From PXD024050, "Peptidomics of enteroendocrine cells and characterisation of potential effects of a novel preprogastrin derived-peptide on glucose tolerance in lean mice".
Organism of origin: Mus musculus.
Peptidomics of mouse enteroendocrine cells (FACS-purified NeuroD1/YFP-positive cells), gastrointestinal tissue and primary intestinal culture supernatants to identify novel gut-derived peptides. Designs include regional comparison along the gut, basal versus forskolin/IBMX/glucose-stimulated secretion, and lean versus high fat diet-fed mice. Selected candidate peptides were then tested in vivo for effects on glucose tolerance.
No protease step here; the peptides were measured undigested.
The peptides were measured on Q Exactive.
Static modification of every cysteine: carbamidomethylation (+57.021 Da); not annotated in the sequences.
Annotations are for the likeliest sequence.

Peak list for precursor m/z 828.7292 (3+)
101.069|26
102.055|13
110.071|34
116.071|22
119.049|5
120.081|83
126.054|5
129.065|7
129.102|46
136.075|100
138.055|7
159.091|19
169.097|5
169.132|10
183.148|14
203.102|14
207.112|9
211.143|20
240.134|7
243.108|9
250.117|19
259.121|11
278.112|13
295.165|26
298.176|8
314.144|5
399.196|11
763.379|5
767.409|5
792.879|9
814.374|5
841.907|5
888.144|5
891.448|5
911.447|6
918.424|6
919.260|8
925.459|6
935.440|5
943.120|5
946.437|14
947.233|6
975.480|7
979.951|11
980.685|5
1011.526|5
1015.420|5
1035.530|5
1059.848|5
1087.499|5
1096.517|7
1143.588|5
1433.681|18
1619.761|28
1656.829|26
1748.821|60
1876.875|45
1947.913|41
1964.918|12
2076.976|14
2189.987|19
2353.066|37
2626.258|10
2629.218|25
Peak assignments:
  295.165 y(2) +YL
  211.143 b(2) +LP
  911.447 b(9)
  1433.681 b(14)
  1619.761 b(15) +W
  1748.821 b(16) +E
  1876.875 b(17) +Q
  1947.913 b(18) +A
  2189.987 b(20) +QN
  2353.066 b(21) +Y
  183.148 a(2)
  129.065 internal AG
  243.108 internal QN
  250.117 internal NY-CO
  278.112 internal NY
  298.176 internal PLS
  314.144 internal AQN
  101.069 Imm-Q
  102.055 Imm-E
  110.071 Imm-H
  136.075 Imm-Y
  159.091 Imm-W
Possible peptides:
1. LPLSQEAGDVSAHQWEQAQNYL: probable
Backbone bonds with an ion: 9 of 21
Source protein: Matrilysin (Mmp7, Q10738)
Taxon: Mus musculus
Order not shown by the fragments: L1-P2, L3-D9, V10-Q14, Q19-N20